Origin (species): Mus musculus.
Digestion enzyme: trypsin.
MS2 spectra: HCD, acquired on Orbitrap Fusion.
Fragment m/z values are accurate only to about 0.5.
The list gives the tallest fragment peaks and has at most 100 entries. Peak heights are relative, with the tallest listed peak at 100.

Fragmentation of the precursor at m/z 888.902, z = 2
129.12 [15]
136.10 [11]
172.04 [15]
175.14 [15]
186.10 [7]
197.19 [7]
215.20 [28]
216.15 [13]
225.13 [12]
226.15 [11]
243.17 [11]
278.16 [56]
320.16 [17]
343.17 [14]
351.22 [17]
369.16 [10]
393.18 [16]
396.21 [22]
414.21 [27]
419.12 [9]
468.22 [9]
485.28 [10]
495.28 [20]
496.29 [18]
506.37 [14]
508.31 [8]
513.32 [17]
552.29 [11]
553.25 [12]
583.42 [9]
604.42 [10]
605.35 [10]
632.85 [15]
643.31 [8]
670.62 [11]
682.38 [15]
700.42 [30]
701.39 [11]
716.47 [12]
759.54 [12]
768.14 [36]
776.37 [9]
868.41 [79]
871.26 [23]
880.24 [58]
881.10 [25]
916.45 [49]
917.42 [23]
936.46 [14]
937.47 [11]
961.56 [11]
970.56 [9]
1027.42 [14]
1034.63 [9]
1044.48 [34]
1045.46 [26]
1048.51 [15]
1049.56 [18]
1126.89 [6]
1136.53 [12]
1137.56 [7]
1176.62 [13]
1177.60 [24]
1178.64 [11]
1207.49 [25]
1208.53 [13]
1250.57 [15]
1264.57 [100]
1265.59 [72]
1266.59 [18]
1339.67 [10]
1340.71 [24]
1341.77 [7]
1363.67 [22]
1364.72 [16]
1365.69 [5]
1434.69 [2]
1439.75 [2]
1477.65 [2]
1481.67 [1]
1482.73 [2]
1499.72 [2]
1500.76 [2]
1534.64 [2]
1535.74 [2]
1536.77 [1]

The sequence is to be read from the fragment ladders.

The precursor is at m/z 888.902, its charge is 2+, and its neutral mass is 1775.789 Da.

y ions, from the C-terminus, starting at water plus a proton (19.018):
y1 175.14: +156.12 = R
y2 278.16: +103.02 = C
y3 393.18: +115.02 = D
y4 506.37: +113.19 = L/I
y5 643.31: +136.94 = H
y6 700.42: +57.11 = G
y8 916.45: +216.03 = possibly C + L/I, or D + T, or E + S (order not shown)
y9 1044.48: +128.03 = K/Q
y10 1207.49: +163.01 = Y
y11 1264.57: +57.08 = G
y12 1363.67: +99.10 = V
y13 1477.65: +113.98 = N
y14 1534.64: +56.99 = G
Between the last y ion and the whole peptide (MH+): 242.16 = possibly E + L/I, or K/Q + N (order not shown)

b fragments, read from the N-terminus, starting with one proton (1.007):
b2 243.17: +242.16 = possibly E + L/I, or K/Q + N (order not shown)
b4 414.21: +171.04 = possibly G + N (order not shown)
b5 513.32: +99.11 = V
b(n) 1499.72: +986.40 = a stretch that the mass alone does not identify
Delta mass, final b ion to full peptide (MH+ minus water): 259.07 = possibly C + R, or K/Q + M (order not shown)

These singly charged ions give only part of the sequence: [242.16]GNVGY(K/Q)[216.03]GHLDCR. L = Leu or Ile.

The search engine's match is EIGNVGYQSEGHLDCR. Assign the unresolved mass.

EI accounts for the 242.16 gap (calc. 242.127).
SE accounts for the 216.03 gap (calc. 216.075).
The peptide's calculated mass is 1775.790 Da.

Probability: 99%
What each peak is:
- y11, 1264.57
- y11 iso1, 1265.59
- precursor-18^2, 880.24
- y2, 278.16
- y8, 916.45
- y14^2, 768.14
- y9, 1044.48
- y6, 700.42
- a2, 215.20
- b4, 414.21
- y9 iso1, 1045.46
- y10, 1207.49
- y8 iso1, 917.42
- b4-18, 396.21
- y12, 1363.67
- b5-18, 495.28
- a10, 1049.56
- b5, 513.32
- y3, 393.18
- y12 iso1, 1364.72
- y11^2, 632.85
- y1, 175.14
- y6-18 or y12^2, 682.38
- y9-17, 1027.42
- y4, 506.37
- y10 iso1, 1208.53
- b2-18, 225.13
- b6-17, 553.25
- y6 iso1, 701.39
- b2, 243.17
- b6-18, 552.29
- Y immonium, 136.10
- y10^2, 604.42
- a5, 485.28
- y5, 643.31
- y14, 1534.64
- b14, 1499.72
- y13, 1477.65
- b14-17, 1482.73
- b14 iso1, 1500.76
- y14 iso1, 1535.74
- b14-18, 1481.67